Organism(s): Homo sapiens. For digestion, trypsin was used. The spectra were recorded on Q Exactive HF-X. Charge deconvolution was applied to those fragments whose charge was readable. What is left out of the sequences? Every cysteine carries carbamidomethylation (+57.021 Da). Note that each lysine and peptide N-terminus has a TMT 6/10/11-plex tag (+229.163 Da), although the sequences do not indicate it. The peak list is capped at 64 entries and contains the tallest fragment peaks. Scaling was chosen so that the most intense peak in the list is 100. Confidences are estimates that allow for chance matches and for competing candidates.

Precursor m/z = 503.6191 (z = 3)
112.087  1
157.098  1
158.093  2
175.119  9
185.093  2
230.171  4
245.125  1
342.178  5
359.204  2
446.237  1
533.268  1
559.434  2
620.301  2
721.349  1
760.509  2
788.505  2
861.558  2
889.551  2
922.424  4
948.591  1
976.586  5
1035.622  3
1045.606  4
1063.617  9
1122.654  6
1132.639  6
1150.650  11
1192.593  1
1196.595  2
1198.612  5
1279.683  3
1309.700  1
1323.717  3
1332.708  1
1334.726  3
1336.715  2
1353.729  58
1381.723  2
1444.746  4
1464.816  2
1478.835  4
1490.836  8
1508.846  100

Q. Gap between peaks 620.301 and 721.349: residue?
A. Between the peaks lies a gap of 101.048, matching threonine (T), for which the residue mass is 101.048.

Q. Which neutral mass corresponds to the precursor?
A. That works out to 1507.835 Da: (m/z − 1.00728) × 3.

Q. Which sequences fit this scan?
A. KGGSTSSSPSR
Posterior probability: 0.99
Next best: none

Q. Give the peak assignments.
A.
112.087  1 imm. R-NH3
157.098  1 unknown
158.093  2 y1-NH3
175.119  9 y1
185.093  2 unknown
230.171  4 cleaved tag
245.125  1 y2-NH3
342.178  5 y3-NH3
359.204  2 y3
446.237  1 y4
533.268  1 y5
559.434  2 a1
620.301  2 y6
721.349  1 y7
760.509  2 a4
788.505  2 b4
861.558  2 a5
889.551  2 b5
922.424  4 y10
948.591  1 a6
976.586  5 b6
1035.622  3 a7
1045.606  4 b7-H2O
1063.617  9 b7
1122.654  6 a8
1132.639  6 b8-H2O
1150.650  11 b8
1192.593  1 unknown
1196.595  2 unknown
1198.612  5 unknown
1279.683  3 unknown
1309.700  1 unknown
1323.717  3 unknown
1332.708  1 unknown
1334.726  3 b10
1336.715  2 unknown
1353.729  58 unknown
1381.723  2 unknown
1444.746  4 unknown
1464.816  2 unknown
1478.835  4 unknown
1490.836  8 unknown
1508.846  100 parent